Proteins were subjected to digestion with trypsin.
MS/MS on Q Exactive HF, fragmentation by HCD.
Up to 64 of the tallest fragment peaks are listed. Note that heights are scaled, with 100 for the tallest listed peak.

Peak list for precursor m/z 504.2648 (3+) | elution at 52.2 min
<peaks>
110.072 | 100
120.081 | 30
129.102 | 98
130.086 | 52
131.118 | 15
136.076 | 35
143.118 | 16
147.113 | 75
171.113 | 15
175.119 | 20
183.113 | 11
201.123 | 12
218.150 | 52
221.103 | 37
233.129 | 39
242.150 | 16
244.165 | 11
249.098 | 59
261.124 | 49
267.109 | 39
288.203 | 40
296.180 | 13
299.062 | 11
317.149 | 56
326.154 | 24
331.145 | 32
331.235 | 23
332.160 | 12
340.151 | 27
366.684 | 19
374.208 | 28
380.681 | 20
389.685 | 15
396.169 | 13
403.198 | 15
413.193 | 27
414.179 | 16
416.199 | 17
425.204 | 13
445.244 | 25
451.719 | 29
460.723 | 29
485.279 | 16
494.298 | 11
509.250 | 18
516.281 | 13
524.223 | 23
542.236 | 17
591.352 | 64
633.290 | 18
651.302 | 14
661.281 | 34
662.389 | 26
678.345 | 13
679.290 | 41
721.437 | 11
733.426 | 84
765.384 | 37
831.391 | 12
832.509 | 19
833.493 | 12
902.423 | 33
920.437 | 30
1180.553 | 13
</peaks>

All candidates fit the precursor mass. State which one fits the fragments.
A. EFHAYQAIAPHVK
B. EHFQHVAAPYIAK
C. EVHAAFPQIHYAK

B, peptide EHFQHVAAPYIAK. Matches among the b and y ions: 2 for A, 20 for B and 2 for C.

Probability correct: 99%
Annotation:
- 110.07: immonium H
- 120.08: immonium F
- 129.10: y1-H2O
- 130.09: y1-NH3
- 136.08: immonium Y
- 143.12: internal VA-CO
- 147.11: y1
- 171.11: internal VA
- 201.12: y2-NH3
- 218.15: y2
- 233.13: internal PY-CO
- 242.15: internal VAA
- 249.10: b2-H2O
- 261.12: internal PY
- 267.11: b2
- 296.18: y5(2+)
- 331.15: b5-H2O(2+)
- 331.24: y3
- 332.16: internal APY
- 340.15: b5(2+)
- 374.21: internal PYI
- 380.68: b6-H2O(2+)
- 389.69: b6(2+)
- 396.17: b3-H2O
- 403.20: internal AAPY
- 413.19: internal HFQ
- 414.18: b3
- 416.20: b7-H2O(2+)
- 425.20: b7(2+)
- 445.24: internal APYI
- 451.72: b8-H2O(2+)
- 460.72: b8(2+)
- 485.28: y9(2+)
- 494.30: y4
- 509.25: b9(2+)
- 524.22: b4-H2O
- 542.24: b4
- 591.35: y5
- 651.30: a5
- 661.28: b5-H2O
- 662.39: y6
- 679.29: b5
- 733.43: y7
- 831.39: b7-H2O
- 902.42: b8-H2O
- 920.44: b8
- 1180.55: b10